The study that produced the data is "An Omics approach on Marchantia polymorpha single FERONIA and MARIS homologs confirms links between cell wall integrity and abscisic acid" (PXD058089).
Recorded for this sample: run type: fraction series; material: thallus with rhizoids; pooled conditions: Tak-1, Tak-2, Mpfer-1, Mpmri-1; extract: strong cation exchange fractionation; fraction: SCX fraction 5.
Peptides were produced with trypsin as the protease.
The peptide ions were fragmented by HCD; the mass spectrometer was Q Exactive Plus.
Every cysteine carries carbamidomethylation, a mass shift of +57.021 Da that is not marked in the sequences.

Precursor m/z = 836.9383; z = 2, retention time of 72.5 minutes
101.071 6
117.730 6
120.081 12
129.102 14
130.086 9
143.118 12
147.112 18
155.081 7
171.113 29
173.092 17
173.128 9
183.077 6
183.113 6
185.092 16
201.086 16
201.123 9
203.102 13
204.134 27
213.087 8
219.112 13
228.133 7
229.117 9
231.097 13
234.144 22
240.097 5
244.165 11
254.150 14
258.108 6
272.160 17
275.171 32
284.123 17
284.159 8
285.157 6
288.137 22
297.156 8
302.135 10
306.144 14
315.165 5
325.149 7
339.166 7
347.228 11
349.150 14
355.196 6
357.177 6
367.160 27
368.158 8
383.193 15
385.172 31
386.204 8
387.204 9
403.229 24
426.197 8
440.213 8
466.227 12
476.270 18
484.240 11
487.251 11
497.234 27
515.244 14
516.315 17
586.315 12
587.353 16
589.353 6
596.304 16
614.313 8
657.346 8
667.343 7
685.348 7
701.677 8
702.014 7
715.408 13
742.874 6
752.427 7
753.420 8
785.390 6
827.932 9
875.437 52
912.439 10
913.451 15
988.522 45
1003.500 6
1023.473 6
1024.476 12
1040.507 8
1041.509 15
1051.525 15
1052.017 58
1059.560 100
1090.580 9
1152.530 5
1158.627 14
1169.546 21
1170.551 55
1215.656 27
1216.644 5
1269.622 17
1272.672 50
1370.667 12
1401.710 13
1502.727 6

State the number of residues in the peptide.
17 amino acid residues.

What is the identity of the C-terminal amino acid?
It is lysine (K).

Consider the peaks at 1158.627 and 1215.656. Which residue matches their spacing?
A difference of 57.029 is observed; it matches glycine (G), residue mass 57.021.

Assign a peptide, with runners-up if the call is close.
VATEGGVALCQALQAGK
ID confidence: 0.99

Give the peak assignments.
1059.560 = y10, 875.437 = y8, 1272.672 = y13, 988.522 = y9, 275.171 = y3, 171.113 = b2, 204.134 = y2, 497.234 = b6-H2O, 1215.656 = y12, 403.229 = y4, 147.112 = y1, 173.092 = int. AT, 516.315 = y5, 272.160 = b3, 587.353 = y6, 596.304 = b7-H2O, 383.193 = b4-H2O, 129.102 = y1-H2O, 515.244 = b6, 1158.627 = y11, 254.150 = b3-H2O, 1401.710 = y14, 203.102 = int. TE-CO, 715.408 = y7, 231.097 = int. TE, 143.118 = a2, 586.315 = a7, 244.165 = a3, 487.251 = a6, 827.932 = precursor-H2O²⁺, 130.086 = y1-NH3, 213.087 = int. TE-H2O, 386.204 = y4-NH3, 614.313 = b7, 440.213 = b5-H2O, 228.133 = int. GVA, 155.081 = int. AT-H2O, 685.348 = b8, 667.343 = b8-H2O, 285.157 = int. GGVA, 742.874 = y15-H2O²⁺, 101.071 = imm. Q
Probably co-isolated: EATTVEQCYIELSK, charge 2, m/z 835.90; its peaks: 201.086 = b2, 234.144 = y2, 302.135 = b3, 347.228 = y3, 476.270 = y4, 589.353 = y5, 1040.507 = y8, 1169.546 = y9